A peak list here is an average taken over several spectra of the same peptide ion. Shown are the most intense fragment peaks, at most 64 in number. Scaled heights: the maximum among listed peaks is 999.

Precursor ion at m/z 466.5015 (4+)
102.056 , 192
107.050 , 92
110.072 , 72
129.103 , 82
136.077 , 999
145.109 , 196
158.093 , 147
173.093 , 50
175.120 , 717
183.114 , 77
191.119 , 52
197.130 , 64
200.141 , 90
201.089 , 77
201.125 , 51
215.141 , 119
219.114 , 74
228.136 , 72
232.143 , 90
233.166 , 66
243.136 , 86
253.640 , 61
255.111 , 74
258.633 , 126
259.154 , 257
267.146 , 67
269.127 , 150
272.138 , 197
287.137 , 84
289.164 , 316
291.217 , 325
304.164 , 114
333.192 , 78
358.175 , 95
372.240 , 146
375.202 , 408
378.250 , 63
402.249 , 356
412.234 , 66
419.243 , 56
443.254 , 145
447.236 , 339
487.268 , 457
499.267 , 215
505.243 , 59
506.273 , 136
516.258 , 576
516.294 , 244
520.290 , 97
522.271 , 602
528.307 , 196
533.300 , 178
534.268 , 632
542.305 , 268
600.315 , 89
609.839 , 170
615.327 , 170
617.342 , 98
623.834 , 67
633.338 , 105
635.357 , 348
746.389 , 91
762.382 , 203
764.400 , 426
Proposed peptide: [iTRAQ4plex]-NLDIERPTYTNLNR
Chance of being right: 0.99
Modifications: an iTRAQ 4-plex tag on the N-terminus
Elemental formula: C77[13C]3H131N24[15N]O26
Calculated mass: 1861.9768 Da
Intensity explained: 48%
Bonds covered: 10 of 13
Residues whose order the peaks leave open: I4-R6, P7-T8
Explained peaks:
* 102.056 = E immonium
* 136.077 = Y immonium
* 145.109 = whole tag
* 158.093 = y_1-NH3
* 175.120 = y_1
* 200.141 = internal NL-CO
* 215.141 = internal IE-CO
* 228.136 = internal NL
* 243.136 = internal IE
* 259.154 = b_1
* 272.138 = y_2-NH3
* 289.164 = y_2
* 372.240 = b_2
* 402.249 = y_3
* 443.254 = b_6(2+)
* 487.268 = b_3
* 499.267 = y_4-NH3
* 516.294 = y_4
* 533.300 = b_8-H2O(2+)
* 542.305 = b_8(2+)
* 600.315 = y_5-NH3
* 615.327 = b_9-NH3(2+)
* 617.342 = y_5
* 623.834 = b_9(2+)
* 746.389 = y_12(2+)

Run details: Organism: Plasmodium falciparum. The technique used to fragment the peptides was HCD.